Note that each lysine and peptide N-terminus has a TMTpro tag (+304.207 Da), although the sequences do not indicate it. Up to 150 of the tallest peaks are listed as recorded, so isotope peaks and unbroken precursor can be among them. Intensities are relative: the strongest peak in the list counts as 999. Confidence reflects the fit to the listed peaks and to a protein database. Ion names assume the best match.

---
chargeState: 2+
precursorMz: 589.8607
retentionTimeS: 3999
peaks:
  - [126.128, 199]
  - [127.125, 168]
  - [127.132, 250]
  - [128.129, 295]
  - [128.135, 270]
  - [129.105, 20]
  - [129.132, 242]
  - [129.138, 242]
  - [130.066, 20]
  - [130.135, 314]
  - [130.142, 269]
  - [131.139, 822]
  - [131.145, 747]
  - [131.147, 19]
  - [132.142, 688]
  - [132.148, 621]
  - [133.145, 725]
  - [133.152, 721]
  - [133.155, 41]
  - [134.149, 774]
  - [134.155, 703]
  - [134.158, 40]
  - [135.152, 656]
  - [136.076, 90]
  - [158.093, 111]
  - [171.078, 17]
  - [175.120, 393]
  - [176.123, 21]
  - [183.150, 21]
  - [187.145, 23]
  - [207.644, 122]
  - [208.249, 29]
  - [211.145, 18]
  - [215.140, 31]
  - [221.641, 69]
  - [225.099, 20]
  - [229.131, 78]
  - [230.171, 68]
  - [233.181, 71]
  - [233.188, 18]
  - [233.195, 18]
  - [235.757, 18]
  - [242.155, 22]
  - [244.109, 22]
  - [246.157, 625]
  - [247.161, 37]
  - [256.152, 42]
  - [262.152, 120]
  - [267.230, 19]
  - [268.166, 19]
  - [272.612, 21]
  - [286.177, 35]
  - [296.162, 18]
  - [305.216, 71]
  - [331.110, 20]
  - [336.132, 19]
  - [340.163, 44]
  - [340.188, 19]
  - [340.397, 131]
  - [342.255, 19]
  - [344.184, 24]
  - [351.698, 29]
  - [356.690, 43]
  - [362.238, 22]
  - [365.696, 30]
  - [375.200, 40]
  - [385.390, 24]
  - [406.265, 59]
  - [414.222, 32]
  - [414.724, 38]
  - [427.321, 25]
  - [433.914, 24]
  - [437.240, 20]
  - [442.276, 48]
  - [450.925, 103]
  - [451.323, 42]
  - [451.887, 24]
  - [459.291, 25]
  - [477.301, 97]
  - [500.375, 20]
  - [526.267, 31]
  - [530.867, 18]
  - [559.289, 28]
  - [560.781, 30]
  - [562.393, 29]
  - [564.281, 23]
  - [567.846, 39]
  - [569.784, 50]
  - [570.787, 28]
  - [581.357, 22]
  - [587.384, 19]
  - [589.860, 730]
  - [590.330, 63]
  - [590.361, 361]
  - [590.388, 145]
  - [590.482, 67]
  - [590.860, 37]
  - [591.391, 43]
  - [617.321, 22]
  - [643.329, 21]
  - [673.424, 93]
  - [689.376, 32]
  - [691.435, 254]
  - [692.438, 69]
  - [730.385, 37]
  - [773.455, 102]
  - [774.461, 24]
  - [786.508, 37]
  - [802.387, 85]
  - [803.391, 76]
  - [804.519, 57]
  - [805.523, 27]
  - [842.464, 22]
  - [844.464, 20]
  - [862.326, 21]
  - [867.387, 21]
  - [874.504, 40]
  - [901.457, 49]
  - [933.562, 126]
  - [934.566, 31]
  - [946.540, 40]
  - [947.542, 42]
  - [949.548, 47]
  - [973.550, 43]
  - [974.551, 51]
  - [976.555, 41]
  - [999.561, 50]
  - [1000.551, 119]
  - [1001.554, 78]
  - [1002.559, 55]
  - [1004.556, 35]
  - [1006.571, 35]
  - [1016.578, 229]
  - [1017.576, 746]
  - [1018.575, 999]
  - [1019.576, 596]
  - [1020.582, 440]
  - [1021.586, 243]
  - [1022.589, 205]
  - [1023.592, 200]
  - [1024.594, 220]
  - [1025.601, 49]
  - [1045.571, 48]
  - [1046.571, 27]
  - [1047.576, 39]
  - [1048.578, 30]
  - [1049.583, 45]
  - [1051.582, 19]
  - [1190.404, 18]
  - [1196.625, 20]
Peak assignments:
175.120,y1 +R
246.157,y2 +A
375.200,y3 +E
773.455,y7
406.265,b1 +T
477.301,b2 +A
691.435,b4 +LT
804.519,b5 +I
933.562,b6 +E
158.093,y1-NH3
229.131,y2-NH3
459.291,b2-H2O
673.424,b4-H2O
786.508,b5-H2O
562.393,a3
589.860,precursor++
268.166,internal-ALT-H2O
286.177,internal-ALT
344.184,internal-TIE
305.216,tag ion
126.128,reporter ion
127.125,reporter ion
127.132,reporter ion
128.129,reporter ion
128.135,reporter ion
129.132,reporter ion
129.138,reporter ion
130.135,reporter ion
130.142,reporter ion
131.139,reporter ion
131.145,reporter ion
131.147,reporter ion
132.142,reporter ion
132.148,reporter ion
133.145,reporter ion
133.152,reporter ion
133.155,reporter ion
134.149,reporter ion
134.155,reporter ion
134.158,reporter ion
135.152,reporter ion
176.123,y1 M+1
247.161,y2 M+1
590.361,precursor++ M+1
590.860,precursor++ M+2
692.438,b4 M+1
774.461,y7 M+1
805.523,b5 M+1
934.566,b6 M+1
What it could be:
#1 TALTIEAR [98%]
Modifications: only the fixed ones
Molecular formula: C45[13C]7H92N12[15N]2O16
Theoretical neutral mass: 1177.6991 Da
Precursor error: +6.5 ppm
Bonds covered: 6 of 7
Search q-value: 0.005
Taxon: Mus musculus
Measured neutral mass: 1177.707 Da
Stretches of unproven order: L3-T4

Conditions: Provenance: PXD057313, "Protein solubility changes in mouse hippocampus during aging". The sample originates from Mus musculus. Sample conditions: run type: fraction series; material: hippocampus; fraction: 40. Cleavage enzyme: trypsin. Instrument = Orbitrap Exploris 480; fragmentation = HCD.